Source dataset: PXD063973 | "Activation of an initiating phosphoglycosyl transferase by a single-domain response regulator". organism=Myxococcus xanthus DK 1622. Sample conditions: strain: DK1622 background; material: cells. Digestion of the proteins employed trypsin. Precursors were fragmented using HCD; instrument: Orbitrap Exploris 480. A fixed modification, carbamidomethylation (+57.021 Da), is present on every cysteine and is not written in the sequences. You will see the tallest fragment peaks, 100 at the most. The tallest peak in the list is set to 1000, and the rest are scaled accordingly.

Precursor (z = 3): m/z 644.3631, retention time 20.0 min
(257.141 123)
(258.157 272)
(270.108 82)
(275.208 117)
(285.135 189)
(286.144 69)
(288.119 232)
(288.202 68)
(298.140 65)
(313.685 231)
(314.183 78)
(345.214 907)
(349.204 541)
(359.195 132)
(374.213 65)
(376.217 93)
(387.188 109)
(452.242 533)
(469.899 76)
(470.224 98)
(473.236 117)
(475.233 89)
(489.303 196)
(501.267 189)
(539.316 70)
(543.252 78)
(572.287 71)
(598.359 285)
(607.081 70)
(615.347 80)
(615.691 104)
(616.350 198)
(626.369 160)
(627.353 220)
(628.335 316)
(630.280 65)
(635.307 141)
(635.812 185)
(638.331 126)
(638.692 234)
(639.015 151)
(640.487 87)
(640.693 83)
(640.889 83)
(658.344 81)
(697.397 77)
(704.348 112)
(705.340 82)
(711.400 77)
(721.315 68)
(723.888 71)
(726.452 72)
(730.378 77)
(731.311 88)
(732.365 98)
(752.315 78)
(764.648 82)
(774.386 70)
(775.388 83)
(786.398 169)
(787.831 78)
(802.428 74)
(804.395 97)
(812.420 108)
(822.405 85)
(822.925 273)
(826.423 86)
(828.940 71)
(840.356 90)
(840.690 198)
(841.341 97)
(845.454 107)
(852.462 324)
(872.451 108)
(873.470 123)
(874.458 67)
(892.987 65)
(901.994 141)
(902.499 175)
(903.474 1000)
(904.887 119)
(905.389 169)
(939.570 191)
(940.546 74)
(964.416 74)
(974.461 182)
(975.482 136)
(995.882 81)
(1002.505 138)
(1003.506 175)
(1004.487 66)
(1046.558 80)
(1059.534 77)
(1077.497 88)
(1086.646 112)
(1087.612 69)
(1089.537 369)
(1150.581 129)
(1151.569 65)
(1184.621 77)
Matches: {"KVTGVSCLFGGVKPPEKK": "confident, 99%"}
PTMs: only the fixed ones | Molecular formula: C87H147N23O24S | Theoretical neutral mass: 1930.0710 Da | Explained intensity: 17% | Bond coverage: 10 of 17 | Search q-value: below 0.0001 | Organism: Myxococcus xanthus | Precursor neutral mass: 1930.067 Da | Stretches of unproven order: T3-V5, S6-C7, G10-V12, P14-E16
Marked peaks:
1089.54	b_11-NH3
852.46	y_16++
598.36	y_5
638.69	precursor-NH3+++
939.57	y_9
902.50	y_17++ isotope
901.99	y_17++
975.48	b_9-NH3
275.21	y_2
1086.65	y_10
845.45	b_8
732.37	b_7
726.45	y_6
723.89	y_13++
828.94	b_16++
892.99	b_17++